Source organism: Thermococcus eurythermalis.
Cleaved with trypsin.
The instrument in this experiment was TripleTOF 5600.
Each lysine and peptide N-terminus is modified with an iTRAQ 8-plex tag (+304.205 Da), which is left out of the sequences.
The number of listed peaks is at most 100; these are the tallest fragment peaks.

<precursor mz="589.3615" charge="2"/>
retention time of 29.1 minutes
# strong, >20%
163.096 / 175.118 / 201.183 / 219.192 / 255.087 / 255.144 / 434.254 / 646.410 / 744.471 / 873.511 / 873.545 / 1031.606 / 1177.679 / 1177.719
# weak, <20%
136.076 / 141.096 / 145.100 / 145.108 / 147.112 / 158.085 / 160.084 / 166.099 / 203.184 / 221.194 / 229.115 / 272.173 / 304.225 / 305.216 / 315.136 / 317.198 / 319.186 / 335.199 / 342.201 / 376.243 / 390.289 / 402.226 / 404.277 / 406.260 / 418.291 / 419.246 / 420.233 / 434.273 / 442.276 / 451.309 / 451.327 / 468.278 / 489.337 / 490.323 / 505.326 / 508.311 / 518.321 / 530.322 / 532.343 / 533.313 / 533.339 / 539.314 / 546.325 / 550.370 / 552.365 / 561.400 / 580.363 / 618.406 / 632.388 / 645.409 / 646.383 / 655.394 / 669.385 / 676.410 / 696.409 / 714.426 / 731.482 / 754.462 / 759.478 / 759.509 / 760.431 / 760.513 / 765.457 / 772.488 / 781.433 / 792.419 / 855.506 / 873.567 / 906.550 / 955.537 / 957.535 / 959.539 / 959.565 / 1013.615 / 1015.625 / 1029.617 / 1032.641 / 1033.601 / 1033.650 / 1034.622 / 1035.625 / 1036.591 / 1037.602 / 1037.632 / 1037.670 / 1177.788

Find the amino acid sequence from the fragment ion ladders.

Precursor: m/z 589.3615; charge: 2+; neutral mass: 1176.708 Da.

y ladder, starting at 19.018 for water plus a proton, read from the C-terminus:
y1 175.118: +156.100 = R
y2 272.173: +97.055 = P
y3 419.246: +147.073 = F
y5 645.409: +226.163 = possibly L/I + L/I
y6 744.471: +99.062 = V
From: last y ion; to: whole peptide (MH+); difference: 433.24 = E with the terminal +304.21

Series: b; read from: N-terminus; start: a proton (1.007):
b1 434.254: +433.247 = E with the terminal +304.21
b2 533.313: +99.059 = V
b3 646.410: +113.097 = L/I
b4 759.478: +113.068 = L/I
b5 906.550: +147.072 = F
Remainder from the last b ion to MH+ minus water: 253.16 = a mass that would fit P + R

We match the spectrum to EVILFPR, calculated mass 1176.717 Da. The steps do not tell L from I, so the letters chosen there are not shown by the ladders.

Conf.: very strong
Peak identities: 175.118 y1+, 272.173 y2+, 419.246 y3+, 645.409 y5+, 744.471 y6+, 434.254 b1+, 533.313 b2+, 646.410 b3+, 759.478 b4+, 906.550 b5+, 255.144 y2-NH3+, 406.260 a1+, 505.326 a2+, 618.406 a3+, 580.363 p-H2O++, 1177.719 p+